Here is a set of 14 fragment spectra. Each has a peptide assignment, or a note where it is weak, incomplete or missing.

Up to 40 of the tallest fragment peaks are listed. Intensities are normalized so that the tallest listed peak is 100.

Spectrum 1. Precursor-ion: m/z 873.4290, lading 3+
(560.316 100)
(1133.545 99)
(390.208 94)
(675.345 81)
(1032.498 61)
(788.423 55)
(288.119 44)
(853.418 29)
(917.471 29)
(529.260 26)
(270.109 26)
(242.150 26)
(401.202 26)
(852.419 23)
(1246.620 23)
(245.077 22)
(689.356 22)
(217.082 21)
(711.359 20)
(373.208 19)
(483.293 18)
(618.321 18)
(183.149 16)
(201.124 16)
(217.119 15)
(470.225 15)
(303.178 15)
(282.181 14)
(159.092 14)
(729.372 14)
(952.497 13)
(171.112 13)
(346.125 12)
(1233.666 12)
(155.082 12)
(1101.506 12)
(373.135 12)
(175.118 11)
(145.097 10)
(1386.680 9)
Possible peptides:
* ATDLQSIQDEISALTDEIDGISNR[Methyl], 65%
Peaks accounted for:
(560.316 100) [y5]
(1133.545 99) [y10]
(390.208 94) [y3]
(675.345 81) [y6]
(1032.498 61) [y9]
(788.423 55) [y7]
(288.119 44) [b3]
(853.418 29) [unknown]
(917.471 29) [y8]
(529.260 26) [b5]
(270.109 26) [b3-H2O]
(242.150 26) [internal LQ]
(401.202 26) [b4]
(852.419 23) [unknown]
(1246.620 23) [y11]
(245.077 22) [internal DE]
(689.356 22) [unknown]
(217.082 21) [internal TD]
(711.359 20) [b7-H2O]
(373.208 19) [a4]
(483.293 18) [unknown]
(618.321 18) [unknown]
(183.149 16) [unknown]
(201.124 16) [internal SI]
(217.119 15) [unknown]
(470.225 15) [unknown]
(303.178 15) [y2]
(282.181 14) [unknown]
(159.092 14) [unknown]
(729.372 14) [b7]
(952.497 13) [unknown]
(171.112 13) [internal GI]
(346.125 12) [internal TDE]
(1233.666 12) [unknown]
(155.082 12) [b2-H2O]
(1101.506 12) [b10]
(373.135 12) [internal QDE]
(175.118 11) [unknown]
(145.097 10) [a2]
(1386.680 9) [y13-H2O]

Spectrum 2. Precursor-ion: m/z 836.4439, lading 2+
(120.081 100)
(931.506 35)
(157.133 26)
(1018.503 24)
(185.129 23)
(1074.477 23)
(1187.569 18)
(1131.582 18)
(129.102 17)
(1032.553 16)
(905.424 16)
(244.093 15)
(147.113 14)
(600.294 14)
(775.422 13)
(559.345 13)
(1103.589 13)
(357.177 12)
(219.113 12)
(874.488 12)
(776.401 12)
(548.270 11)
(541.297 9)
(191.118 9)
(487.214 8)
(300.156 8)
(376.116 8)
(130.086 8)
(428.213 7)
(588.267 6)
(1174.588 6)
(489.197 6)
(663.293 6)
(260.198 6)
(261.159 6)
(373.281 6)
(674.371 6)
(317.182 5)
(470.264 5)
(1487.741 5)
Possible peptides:
* ALIQDIAN[Ammonia-loss]MLKTVQM, 35%
* ALIQDIANMLKTVQ[Ammonia-loss]M, 5%
Peaks accounted for, taking the likeliest candidate:
(120.081 100) [unknown]
(931.506 35) [unknown]
(157.133 26) [a2]
(1018.503 24) [y9]
(185.129 23) [b2]
(1074.477 23) [unknown]
(1187.569 18) [unknown]
(1131.582 18) [y10]
(129.102 17) [unknown]
(1032.553 16) [unknown]
(905.424 16) [unknown]
(244.093 15) [unknown]
(147.113 14) [unknown]
(600.294 14) [unknown]
(775.422 13) [unknown]
(559.345 13) [unknown]
(1103.589 13) [unknown]
(357.177 12) [unknown]
(219.113 12) [unknown]
(874.488 12) [unknown]
(776.401 12) [unknown]
(548.270 11) [unknown]
(541.297 9) [b5]
(191.118 9) [unknown]
(487.214 8) [unknown]
(300.156 8) [unknown]
(376.116 8) [unknown]
(130.086 8) [unknown]
(428.213 7) [unknown]
(588.267 6) [unknown]
(1174.588 6) [unknown]
(489.197 6) [unknown]
(663.293 6) [unknown]
(260.198 6) [unknown]
(261.159 6) [unknown]
(373.281 6) [unknown]
(674.371 6) [unknown]
(317.182 5) [unknown]
(470.264 5) [unknown]
(1487.741 5) [y13]

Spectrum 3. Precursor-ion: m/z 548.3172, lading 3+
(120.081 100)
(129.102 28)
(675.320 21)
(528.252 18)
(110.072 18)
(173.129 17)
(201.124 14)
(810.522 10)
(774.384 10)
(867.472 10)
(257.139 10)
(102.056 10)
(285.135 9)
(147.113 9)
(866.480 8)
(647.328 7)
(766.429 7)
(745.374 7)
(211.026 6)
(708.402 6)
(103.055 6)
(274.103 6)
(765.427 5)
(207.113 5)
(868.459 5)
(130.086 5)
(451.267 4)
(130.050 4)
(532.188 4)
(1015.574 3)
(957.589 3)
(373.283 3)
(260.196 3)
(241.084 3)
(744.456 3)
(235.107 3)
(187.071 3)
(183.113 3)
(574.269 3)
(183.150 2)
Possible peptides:
* LSEGIKN[Deamidated]GVGNSILIK, 85%
Peaks accounted for:
(120.081 100) [unknown]
(129.102 28) [y1-H2O]
(675.320 21) [unknown]
(528.252 18) [unknown]
(110.072 18) [unknown]
(173.129 17) [a2]
(201.124 14) [b2]
(810.522 10) [unknown]
(774.384 10) [unknown]
(867.472 10) [unknown]
(257.139 10) [unknown]
(102.056 10) [imm. E]
(285.135 9) [unknown]
(147.113 9) [y1]
(866.480 8) [unknown]
(647.328 7) [unknown]
(766.429 7) [unknown]
(745.374 7) [unknown]
(211.026 6) [unknown]
(708.402 6) [unknown]
(103.055 6) [unknown]
(274.103 6) [unknown]
(765.427 5) [y15++]
(207.113 5) [unknown]
(868.459 5) [unknown]
(130.086 5) [y1-NH3]
(451.267 4) [unknown]
(130.050 4) [unknown]
(532.188 4) [unknown]
(1015.574 3) [y10]
(957.589 3) [unknown]
(373.283 3) [y3]
(260.196 3) [y2]
(241.084 3) [unknown]
(744.456 3) [y7]
(235.107 3) [unknown]
(187.071 3) [unknown]
(183.113 3) [b2-H2O]
(574.269 3) [unknown]
(183.150 2) [unknown]

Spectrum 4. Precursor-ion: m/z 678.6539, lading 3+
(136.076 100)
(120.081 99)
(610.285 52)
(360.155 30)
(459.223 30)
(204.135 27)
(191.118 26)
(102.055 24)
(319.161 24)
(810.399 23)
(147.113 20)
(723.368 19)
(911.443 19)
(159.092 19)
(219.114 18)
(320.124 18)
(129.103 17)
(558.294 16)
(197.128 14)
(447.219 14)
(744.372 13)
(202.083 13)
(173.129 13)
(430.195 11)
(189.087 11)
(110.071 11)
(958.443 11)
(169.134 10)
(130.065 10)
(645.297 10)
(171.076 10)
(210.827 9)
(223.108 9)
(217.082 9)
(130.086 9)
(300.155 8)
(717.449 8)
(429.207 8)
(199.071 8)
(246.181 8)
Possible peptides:
* VPFDVWYSETSLYQN[Deamidated]GK, 99%
Peaks accounted for:
(136.076 100) [imm. Y]
(120.081 99) [imm. F]
(610.285 52) [y5]
(360.155 30) [internal PFD]
(459.223 30) [b4]
(204.135 27) [y2]
(191.118 26) [unknown]
(102.055 24) [imm. E]
(319.161 24) [y3]
(810.399 23) [y7]
(147.113 20) [y1]
(723.368 19) [y6]
(911.443 19) [y8]
(159.092 19) [imm. W]
(219.114 18) [unknown]
(320.124 18) [unknown]
(129.103 17) [y1-H2O]
(558.294 16) [b5]
(197.128 14) [b2]
(447.219 14) [y4]
(744.372 13) [b6]
(202.083 13) [unknown]
(173.129 13) [unknown]
(430.195 11) [y4-NH3]
(189.087 11) [internal TS]
(110.071 11) [unknown]
(958.443 11) [unknown]
(169.134 10) [a2]
(130.065 10) [unknown]
(645.297 10) [unknown]
(171.076 10) [internal TS-H2O]
(210.827 9) [unknown]
(223.108 9) [unknown]
(217.082 9) [internal SE]
(130.086 9) [y1-NH3]
(300.155 8) [unknown]
(717.449 8) [unknown]
(429.207 8) [y4-H2O]
(199.071 8) [internal SE-H2O]
(246.181 8) [unknown]

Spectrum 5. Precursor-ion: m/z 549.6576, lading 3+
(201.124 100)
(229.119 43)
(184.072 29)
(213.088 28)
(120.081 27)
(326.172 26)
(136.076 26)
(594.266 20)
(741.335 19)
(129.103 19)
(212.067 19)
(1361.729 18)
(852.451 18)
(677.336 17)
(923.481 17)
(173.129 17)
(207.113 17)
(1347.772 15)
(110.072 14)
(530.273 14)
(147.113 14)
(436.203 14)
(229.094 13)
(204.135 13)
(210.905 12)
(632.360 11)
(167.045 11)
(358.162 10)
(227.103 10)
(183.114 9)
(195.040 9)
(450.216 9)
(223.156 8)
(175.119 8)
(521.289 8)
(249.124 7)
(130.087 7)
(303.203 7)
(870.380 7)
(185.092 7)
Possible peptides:
* ISVPVN[Deamidated]RVEHVIVGK, 75%
Peaks accounted for:
(201.124 100) [b2]
(229.119 43) [unknown]
(184.072 29) [unknown]
(213.088 28) [unknown]
(120.081 27) [unknown]
(326.172 26) [unknown]
(136.076 26) [unknown]
(594.266 20) [unknown]
(741.335 19) [unknown]
(129.103 19) [y1-H2O]
(212.067 19) [unknown]
(1361.729 18) [unknown]
(852.451 18) [unknown]
(677.336 17) [unknown]
(923.481 17) [unknown]
(173.129 17) [a2]
(207.113 17) [unknown]
(1347.772 15) [y12]
(110.072 14) [imm. H]
(530.273 14) [unknown]
(147.113 14) [y1]
(436.203 14) [unknown]
(229.094 13) [unknown]
(204.135 13) [y2]
(210.905 12) [unknown]
(632.360 11) [unknown]
(167.045 11) [unknown]
(358.162 10) [unknown]
(227.103 10) [unknown]
(183.114 9) [b2-H2O]
(195.040 9) [unknown]
(450.216 9) [unknown]
(223.156 8) [unknown]
(175.119 8) [unknown]
(521.289 8) [unknown]
(249.124 7) [unknown]
(130.087 7) [y1-NH3]
(303.203 7) [y3]
(870.380 7) [unknown]
(185.092 7) [unknown]

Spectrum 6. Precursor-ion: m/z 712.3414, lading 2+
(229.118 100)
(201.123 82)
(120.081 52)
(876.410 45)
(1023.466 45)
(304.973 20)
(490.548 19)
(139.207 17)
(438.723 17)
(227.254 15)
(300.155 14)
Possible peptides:
* TVQAENPNFTC[+71.0371]K via the M+1 peak, 30%
Peaks accounted for:
(229.118 100) [unknown]
(201.123 82) [b2]
(120.081 52) [imm. F]
(876.410 45) [y7-H2O]
(1023.466 45) [y8]
(304.973 20) [unknown]
(490.548 19) [unknown]
(139.207 17) [unknown]
(438.723 17) [unknown]
(227.254 15) [unknown]
(300.155 14) [unknown]

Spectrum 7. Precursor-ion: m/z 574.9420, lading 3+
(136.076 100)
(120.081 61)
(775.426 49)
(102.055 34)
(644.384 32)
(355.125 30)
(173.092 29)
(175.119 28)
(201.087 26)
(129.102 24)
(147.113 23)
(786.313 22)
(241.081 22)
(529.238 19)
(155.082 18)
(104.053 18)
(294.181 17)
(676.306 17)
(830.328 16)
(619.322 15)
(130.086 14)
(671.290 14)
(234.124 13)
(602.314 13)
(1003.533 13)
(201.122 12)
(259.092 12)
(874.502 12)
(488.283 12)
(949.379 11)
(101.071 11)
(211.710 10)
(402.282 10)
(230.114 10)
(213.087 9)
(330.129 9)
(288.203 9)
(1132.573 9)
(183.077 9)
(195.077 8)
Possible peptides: unknown

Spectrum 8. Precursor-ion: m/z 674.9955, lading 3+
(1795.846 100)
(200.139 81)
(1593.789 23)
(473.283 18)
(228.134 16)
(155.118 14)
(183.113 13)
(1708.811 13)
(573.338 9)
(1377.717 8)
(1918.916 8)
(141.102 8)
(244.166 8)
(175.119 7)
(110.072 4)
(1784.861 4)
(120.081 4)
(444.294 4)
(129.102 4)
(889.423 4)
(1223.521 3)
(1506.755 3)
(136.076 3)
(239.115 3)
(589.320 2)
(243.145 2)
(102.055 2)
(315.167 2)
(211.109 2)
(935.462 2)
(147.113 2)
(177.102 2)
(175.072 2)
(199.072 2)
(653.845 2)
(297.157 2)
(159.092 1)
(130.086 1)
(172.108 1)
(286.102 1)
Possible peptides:
* NISDSEAEVSRFDE[Methyl]AIAR, 40%
* NISDSEAEVSRFDEAIAR[Methyl], 40%
Peaks accounted for, taking the likeliest candidate:
(1795.846 100) [y16]
(200.139 81) [a2]
(1593.789 23) [y14]
(473.283 18) [unknown]
(228.134 16) [b2]
(155.118 14) [unknown]
(183.113 13) [unknown]
(1708.811 13) [y15]
(573.338 9) [y5]
(1377.717 8) [y12]
(1918.916 8) [unknown]
(141.102 8) [unknown]
(244.166 8) [unknown]
(175.119 7) [y1]
(110.072 4) [unknown]
(1784.861 4) [unknown]
(120.081 4) [imm. F]
(444.294 4) [unknown]
(129.102 4) [unknown]
(889.423 4) [b16++]
(1223.521 3) [unknown]
(1506.755 3) [y13]
(136.076 3) [unknown]
(239.115 3) [unknown]
(589.320 2) [y10++]
(243.145 2) [unknown]
(102.055 2) [imm. E]
(315.167 2) [b3]
(211.109 2) [b2-NH3]
(935.462 2) [unknown]
(147.113 2) [unknown]
(177.102 2) [unknown]
(175.072 2) [unknown]
(199.072 2) [unknown]
(653.845 2) [y11++]
(297.157 2) [b3-H2O]
(159.092 1) [unknown]
(130.086 1) [unknown]
(172.108 1) [unknown]
(286.102 1) [unknown]

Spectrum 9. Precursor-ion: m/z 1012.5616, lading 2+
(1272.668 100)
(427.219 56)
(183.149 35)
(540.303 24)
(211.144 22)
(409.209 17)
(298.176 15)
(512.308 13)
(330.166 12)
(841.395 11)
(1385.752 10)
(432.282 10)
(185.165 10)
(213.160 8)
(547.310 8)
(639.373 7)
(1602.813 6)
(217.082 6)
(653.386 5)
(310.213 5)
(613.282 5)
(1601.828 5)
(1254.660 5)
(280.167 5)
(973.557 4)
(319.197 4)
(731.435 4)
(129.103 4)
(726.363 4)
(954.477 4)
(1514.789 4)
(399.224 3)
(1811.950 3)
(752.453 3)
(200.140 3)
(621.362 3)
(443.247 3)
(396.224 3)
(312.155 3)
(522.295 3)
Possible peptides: unknown

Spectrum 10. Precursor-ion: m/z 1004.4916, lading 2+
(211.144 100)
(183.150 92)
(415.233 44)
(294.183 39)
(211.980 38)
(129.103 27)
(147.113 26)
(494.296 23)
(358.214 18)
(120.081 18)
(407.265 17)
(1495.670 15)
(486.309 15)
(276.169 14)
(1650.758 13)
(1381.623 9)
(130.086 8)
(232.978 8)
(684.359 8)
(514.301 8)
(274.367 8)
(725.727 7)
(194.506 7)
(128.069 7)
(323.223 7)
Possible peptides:
* PLFGVNGSGM[+15.9949]HC[+71.0371]NLSLFK, 85%
Peaks accounted for:
(211.144 100) [b2]
(183.150 92) [a2]
(415.233 44) [b4]
(294.183 39) [y2]
(211.980 38) [unknown]
(129.103 27) [y1-H2O]
(147.113 26) [y1]
(494.296 23) [y4]
(358.214 18) [b3]
(120.081 18) [imm. F]
(407.265 17) [y3]
(1495.670 15) [unknown]
(486.309 15) [a5]
(276.169 14) [y2-H2O]
(1650.758 13) [y15]
(1381.623 9) [unknown]
(130.086 8) [y1-NH3]
(232.978 8) [unknown]
(684.359 8) [unknown]
(514.301 8) [b5]
(274.367 8) [unknown]
(725.727 7) [unknown]
(194.506 7) [unknown]
(128.069 7) [unknown]
(323.223 7) [unknown]

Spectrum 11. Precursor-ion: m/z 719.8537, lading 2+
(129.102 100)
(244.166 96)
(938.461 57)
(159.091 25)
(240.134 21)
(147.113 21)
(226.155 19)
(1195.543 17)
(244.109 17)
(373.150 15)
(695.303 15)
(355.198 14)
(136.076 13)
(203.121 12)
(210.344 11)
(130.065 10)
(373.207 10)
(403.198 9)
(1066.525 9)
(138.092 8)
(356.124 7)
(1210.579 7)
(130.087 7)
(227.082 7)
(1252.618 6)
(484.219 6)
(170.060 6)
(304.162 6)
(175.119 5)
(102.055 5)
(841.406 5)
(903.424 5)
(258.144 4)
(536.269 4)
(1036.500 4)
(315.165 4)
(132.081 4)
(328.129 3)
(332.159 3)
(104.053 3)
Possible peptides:
* WGEKPSFAYEPK, 99%
Peaks accounted for:
(129.102 100) [y1-H2O]
(244.166 96) [y2]
(938.461 57) [y8]
(159.091 25) [imm. W]
(240.134 21) [internal EK-H2O]
(147.113 21) [y1]
(226.155 19) [y2-H2O]
(1195.543 17) [b10]
(244.109 17) [b2]
(373.150 15) [b3]
(695.303 15) [internal PSFAYE]
(355.198 14) [y3-H2O]
(136.076 13) [imm. Y]
(203.121 12) [unknown]
(210.344 11) [unknown]
(130.065 10) [unknown]
(373.207 10) [y3]
(403.198 9) [internal PSFA]
(1066.525 9) [unknown]
(138.092 8) [unknown]
(356.124 7) [unknown]
(1210.579 7) [unknown]
(130.087 7) [y1-NH3]
(227.082 7) [unknown]
(1252.618 6) [y11]
(484.219 6) [b4-NH3]
(170.060 6) [unknown]
(304.162 6) [unknown]
(175.119 5) [unknown]
(102.055 5) [imm. E]
(841.406 5) [y7]
(903.424 5) [b8]
(258.144 4) [internal EK]
(536.269 4) [y4]
(1036.500 4) [unknown]
(315.165 4) [internal GEK]
(132.081 4) [unknown]
(328.129 3) [unknown]
(332.159 3) [internal PSF]
(104.053 3) [unknown]

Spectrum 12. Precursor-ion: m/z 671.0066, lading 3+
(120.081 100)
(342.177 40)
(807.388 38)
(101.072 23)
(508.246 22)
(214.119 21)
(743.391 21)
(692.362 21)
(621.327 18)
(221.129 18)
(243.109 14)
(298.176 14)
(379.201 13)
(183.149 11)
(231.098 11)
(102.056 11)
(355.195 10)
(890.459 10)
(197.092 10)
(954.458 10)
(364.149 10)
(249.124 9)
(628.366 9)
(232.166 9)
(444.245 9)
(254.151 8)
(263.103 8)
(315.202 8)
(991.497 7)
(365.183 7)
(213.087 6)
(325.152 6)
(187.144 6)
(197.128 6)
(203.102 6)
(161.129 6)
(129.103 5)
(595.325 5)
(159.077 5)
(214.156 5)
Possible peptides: no confident match

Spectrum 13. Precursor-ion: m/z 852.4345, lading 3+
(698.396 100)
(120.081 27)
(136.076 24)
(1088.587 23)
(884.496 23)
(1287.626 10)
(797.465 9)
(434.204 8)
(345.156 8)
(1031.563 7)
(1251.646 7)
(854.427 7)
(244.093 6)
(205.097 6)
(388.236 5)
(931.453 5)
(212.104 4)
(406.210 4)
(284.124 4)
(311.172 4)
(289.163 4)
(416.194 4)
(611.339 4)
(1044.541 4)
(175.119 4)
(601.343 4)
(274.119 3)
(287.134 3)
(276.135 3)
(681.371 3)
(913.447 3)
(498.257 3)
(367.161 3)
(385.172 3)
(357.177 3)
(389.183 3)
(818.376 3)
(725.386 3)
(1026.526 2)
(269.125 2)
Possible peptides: unknown

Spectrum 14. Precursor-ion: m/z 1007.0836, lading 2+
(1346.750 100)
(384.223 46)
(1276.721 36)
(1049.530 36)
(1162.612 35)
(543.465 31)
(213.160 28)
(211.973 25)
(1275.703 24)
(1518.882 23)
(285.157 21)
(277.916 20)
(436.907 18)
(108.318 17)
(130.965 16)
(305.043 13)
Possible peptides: no peptide assigned

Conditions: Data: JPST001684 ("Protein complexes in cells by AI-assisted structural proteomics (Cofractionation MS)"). Sampled organism(s): Bacillus subtilis subsp. subtilis str. 168. The digestion used trypsin. Note that the instrument was Q Exactive.